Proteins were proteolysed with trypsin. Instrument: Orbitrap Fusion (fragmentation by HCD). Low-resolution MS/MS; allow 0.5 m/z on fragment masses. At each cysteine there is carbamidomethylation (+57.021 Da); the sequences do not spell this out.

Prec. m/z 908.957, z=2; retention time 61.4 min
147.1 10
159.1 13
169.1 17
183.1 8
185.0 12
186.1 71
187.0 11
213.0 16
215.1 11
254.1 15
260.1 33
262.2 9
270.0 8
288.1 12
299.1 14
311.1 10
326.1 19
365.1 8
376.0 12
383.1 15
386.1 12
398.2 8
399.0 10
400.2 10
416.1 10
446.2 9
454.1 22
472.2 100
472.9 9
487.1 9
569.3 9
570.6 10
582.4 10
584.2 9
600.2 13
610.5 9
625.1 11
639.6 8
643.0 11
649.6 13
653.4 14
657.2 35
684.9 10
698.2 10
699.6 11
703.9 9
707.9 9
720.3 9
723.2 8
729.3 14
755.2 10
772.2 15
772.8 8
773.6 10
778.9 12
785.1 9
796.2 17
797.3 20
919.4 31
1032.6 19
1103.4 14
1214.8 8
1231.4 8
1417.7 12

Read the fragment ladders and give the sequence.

Precursor (2+) at m/z 908.957: neutral mass 1815.899 Da.

Stepping through the y ions from the C-terminus, beginning from water plus a proton (19.018):
y1 147.1: +128.1 = K/Q
y2 260.1: +113.0 = L/I
y4 472.2: +212.1 = a gap that may be D + P, or L/I + V (this step gives no order)
y5 600.2: +128.0 = K/Q
y6 657.2: +57.0 = G
y7 772.2: +115.0 = D
y8 919.4: +147.2 = F
y9 1032.6: +113.2 = L/I
y10 1103.4: +70.8 = A
y11 1231.4: +128.0 = K/Q
y ion 1417.7: +186.3 = a gap that may be W, or A + D, or E + G, or S + V (this step gives no order)
From the last y ion to the whole peptide (MH+): 399.2 = a gap, left open

b ions, from the N-terminus, starting at a proton (1.007):
b2 186.1: +185.1 = a gap that may be A + N, or G + K/Q (this step gives no order)
b3 299.1: +113.0 = L/I
b4 400.2: +101.1 = T

Result: <185.1>LT<186.3>(K/Q)ALFDG(K/Q)<212.1>L(K/Q), incomplete where a mass is shown. Leu and Ile weigh the same, so both are written L.

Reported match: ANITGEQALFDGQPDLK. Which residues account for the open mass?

Gap 185.1 -> AN (185.080)
Gap 186.3 -> GE (186.064)
Gap 212.1 -> PD (212.080)
Peptide mass: 1815.900 Da (calculated).

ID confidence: almost certain
Fragment assignments: 147.1 y1, 169.1 b2-NH3, 186.1 b2, 260.1 y2, 299.1 b3, 383.1 b4-NH3, 400.2 b4, 454.1 y4-H2O, 472.2 y4, 569.3 b6-NH3, 600.2 y5, 657.2 y6, 755.2 y7-NH3, 772.2 y7, 919.4 y8, 1032.6 y9, 1103.4 y10, 1231.4 y11, 1417.7 y13